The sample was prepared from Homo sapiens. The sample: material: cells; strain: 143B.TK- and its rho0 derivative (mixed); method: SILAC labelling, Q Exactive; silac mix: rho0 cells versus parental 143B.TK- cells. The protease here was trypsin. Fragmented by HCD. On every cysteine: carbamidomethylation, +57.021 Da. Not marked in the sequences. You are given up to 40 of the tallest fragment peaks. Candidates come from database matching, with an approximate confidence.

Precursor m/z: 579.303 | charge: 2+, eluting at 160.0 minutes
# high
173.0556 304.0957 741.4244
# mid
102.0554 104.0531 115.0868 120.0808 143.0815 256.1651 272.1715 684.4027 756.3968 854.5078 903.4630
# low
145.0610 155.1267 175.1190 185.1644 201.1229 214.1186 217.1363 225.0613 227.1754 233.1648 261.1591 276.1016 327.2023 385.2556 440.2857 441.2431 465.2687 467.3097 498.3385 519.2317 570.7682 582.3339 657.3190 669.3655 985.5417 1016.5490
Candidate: [Carbamyl]-EMLGGEIIPR
Certainty: secure
PTMs: carbamylation on the N-terminus
Molecular formula: C49H84N14O16S
Calculated mass: 1156.5910 Da
Bond coverage: 8 of 9
Species: Homo sapiens
Measured neutral mass: 1156.591 Da
Explained peaks: y1 (175.12); y2 (272.17); y3 (385.26); y4 (498.34); y6 (684.40); y7 (741.42); y8 (854.51); y9 (985.54); b1 (173.06); b2 (304.10); a1 (145.06); a2 (276.10); internal II (227.18); E immonium (102.06); M immonium (104.05)